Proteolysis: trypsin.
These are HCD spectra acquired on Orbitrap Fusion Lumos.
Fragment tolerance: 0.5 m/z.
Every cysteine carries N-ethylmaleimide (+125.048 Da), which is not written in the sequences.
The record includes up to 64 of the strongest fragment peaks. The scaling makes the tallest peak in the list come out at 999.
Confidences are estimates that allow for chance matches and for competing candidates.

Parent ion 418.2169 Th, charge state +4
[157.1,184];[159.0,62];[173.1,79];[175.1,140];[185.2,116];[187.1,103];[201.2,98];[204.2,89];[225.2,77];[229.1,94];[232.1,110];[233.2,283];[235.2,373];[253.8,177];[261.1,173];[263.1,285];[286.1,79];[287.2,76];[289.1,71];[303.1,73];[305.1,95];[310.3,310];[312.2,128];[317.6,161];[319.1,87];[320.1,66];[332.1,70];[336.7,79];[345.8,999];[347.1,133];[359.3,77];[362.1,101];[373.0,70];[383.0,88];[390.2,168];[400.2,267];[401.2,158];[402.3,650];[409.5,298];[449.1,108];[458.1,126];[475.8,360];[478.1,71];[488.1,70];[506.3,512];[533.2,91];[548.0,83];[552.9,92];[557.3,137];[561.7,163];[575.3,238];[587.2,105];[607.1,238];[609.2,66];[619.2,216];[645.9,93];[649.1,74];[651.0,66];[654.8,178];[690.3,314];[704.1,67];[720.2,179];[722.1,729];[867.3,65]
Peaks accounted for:
175.1,y1 +R
312.2,y2 +H
449.1,y3 +H
225.2,y3^2
506.3,y4 +G
253.8,y4^2
619.2,y5 +L
310.3,y5^2
690.3,y6 +A
345.8,y6^2
402.3,y7^2 +L
475.8,y8^2 +F
533.2,y9^2 +D
561.7,y10^2 +G
654.8,y12^2 +GE
704.1,y13^2 +V
263.1,b2 +YV
362.1,b3 +V
720.2,b7
867.3,b8 +F
488.1,y4-H2O
645.9,y12-H2O^2
235.2,a2
Peptide call: YVVGEGDFLALGHHR
Posterior probability: 0.99
Monoisotopic mass: 1668.8372 Da
Error: +0.8 ppm
Matched intensity: 51%
Bonds covered: 12 of 14
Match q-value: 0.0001
Precursor neutral mass: 1668.838 Da
Order not fixed by the main ion series: Y1-V2, G4-E5